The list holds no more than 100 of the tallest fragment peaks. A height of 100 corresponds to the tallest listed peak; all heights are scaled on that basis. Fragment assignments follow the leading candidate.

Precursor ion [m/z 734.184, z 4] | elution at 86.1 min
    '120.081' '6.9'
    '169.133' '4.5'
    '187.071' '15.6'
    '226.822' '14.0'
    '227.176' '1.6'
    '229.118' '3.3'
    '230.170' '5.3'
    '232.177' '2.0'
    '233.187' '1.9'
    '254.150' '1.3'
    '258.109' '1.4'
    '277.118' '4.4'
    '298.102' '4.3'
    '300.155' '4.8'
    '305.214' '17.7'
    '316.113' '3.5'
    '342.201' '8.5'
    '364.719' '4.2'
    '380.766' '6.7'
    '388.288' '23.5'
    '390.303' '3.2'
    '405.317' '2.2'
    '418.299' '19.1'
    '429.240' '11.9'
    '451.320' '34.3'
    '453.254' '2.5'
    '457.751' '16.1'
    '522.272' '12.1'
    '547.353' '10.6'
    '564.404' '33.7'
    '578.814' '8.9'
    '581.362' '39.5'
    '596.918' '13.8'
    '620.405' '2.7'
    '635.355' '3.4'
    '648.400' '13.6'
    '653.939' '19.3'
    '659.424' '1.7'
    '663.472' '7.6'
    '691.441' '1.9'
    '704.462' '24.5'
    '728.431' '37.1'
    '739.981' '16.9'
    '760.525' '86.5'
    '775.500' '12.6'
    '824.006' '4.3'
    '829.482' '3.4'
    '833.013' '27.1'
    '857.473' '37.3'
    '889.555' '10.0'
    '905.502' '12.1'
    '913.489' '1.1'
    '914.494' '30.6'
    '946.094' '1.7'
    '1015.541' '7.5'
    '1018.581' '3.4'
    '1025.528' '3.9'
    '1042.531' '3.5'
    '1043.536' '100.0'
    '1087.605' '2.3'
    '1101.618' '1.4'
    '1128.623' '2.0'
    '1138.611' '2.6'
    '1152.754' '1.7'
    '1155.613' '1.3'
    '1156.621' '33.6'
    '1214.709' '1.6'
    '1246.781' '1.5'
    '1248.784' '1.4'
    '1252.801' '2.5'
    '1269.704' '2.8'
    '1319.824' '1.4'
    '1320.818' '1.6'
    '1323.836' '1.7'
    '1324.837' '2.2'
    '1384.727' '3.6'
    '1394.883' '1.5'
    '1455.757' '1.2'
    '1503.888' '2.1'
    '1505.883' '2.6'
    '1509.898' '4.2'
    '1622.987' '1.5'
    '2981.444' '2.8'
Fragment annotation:
1043.536 → b6+
760.525 → y4+
581.362 → b2+
857.473 → b4+
728.431 → b3+
451.320 → y1+
564.404 → y2+
1156.621 → b7+
914.494 → b5+
833.013 → y10++
704.462 → y7++
653.939 → y6++
418.299 → b1+
305.214 → cleaved tag
739.981 → y8++
187.071 → int. EG
596.918 → y5++
648.400 → int. TNK(tmtpro)
775.500 → y9++
547.353 → int. NK(tmtpro)
889.555 → y11++
342.201 → int. LID
663.472 → y3+
1015.541 → a6+
120.081 → F immonium
380.766 → y4++
300.155 → int. GEL
277.118 → int. FE
824.006 → y10-H2O++
298.102 → int. EGE-H2O
1025.528 → b6-H2O+
1384.727 → b9+
316.113 → int. EGE
829.482 → a4+
229.118 → int. ID
390.303 → a1+
1269.704 → b8+
1138.611 → b7-H2O+
1087.605 → b14++
1128.623 → a7+
946.094 → y12++
227.176 → int. LI
258.109 → int. DAA
1455.757 → b10+
Candidates:
1. (tmtpro)-LYFEGELIDAATNK(tmtpro)PVIK(tmtpro)	0.99
Modified residues: a TMTpro tag on the N-terminus, a TMTpro tag on K14 and a TMTpro tag on K18
Molecular formula: C118[13C]21H224N24[15N]6O37
Monoisotopic mass: 2932.7095 Da
Intensity explained: 81%
Backbone bonds with an ion: 17 of 17
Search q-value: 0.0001
Measured neutral mass: 2932.707 Da

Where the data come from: Digestion: trypsin. Tandem mass spectra were obtained on Orbitrap Fusion Lumos.